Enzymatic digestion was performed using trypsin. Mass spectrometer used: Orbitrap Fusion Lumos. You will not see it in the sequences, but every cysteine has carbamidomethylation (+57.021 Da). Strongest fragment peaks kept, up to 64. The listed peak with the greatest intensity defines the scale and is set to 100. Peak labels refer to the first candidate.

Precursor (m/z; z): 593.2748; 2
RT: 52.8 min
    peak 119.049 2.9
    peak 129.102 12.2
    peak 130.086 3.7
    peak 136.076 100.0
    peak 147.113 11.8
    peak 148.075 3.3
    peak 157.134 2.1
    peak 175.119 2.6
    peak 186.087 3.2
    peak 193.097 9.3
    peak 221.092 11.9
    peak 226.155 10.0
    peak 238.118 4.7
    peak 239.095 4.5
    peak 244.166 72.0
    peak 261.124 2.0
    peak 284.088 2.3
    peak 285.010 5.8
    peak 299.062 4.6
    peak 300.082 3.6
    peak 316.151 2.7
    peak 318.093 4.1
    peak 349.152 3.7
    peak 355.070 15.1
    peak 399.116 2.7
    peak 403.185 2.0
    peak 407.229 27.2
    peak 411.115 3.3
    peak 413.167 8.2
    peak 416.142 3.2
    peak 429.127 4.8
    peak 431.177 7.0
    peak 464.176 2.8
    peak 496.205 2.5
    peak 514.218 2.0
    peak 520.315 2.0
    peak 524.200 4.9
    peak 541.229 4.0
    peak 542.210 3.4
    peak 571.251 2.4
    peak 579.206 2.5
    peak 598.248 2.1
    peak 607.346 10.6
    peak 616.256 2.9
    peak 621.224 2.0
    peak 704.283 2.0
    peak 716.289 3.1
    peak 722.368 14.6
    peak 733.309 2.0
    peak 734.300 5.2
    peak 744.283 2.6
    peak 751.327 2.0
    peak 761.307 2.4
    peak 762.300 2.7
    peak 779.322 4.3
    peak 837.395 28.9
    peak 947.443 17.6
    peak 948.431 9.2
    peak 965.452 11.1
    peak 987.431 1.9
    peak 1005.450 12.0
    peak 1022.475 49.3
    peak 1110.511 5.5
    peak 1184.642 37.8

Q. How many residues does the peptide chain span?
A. 10 residues in total.

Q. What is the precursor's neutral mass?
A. 1184.535 Da. Working: subtract the proton mass 1.00728 from the m/z, then multiply by 2.

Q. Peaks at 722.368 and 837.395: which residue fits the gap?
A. Delta = 115.027; match: aspartate (D) (residue mass 115.027).

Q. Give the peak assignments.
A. 129.102 [y1-H2O]; 130.086 [y1-NH3]; 136.076 [immonium Y]; 147.113 [y1]; 186.087 [GQ internal]; 193.097 [a2]; 221.092 [b2]; 226.155 [y2-H2O]; 244.166 [y2]; 261.124 [YP internal]; 300.082 [DDS-H2O internal]; 316.151 [DSL internal]; 318.093 [DDS internal]; 349.152 [b3]; 407.229 [y3]; 416.142 [GQDD internal]; 431.177 [DDSL internal]; 464.176 [b4]; 520.315 [y4]; 579.206 [b5]; 607.346 [y5]; 722.368 [y6]; 751.327 [a7]; 761.307 [b7-H2O]; 762.300 [b7-NH3]; 779.322 [b7]; 837.395 [y7]; 947.443 [y8-H2O]; 948.431 [y8-NH3]; 965.452 [y8]; 1005.450 [y9-NH3]; 1022.475 [y9]

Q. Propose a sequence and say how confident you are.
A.
  YGQDDSLYPK - 0.99

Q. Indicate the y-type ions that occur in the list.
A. y1, y2, y3, y4, y5, y6, y7, y8 and y9.

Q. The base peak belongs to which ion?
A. Identity of m/z 136.076: immonium Y - the immonium ion of tyrosine.

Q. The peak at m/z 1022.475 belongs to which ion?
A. That peak, m/z 1022.475, is y9: the last 9 residues (GQDDSLYPK), charge 1+.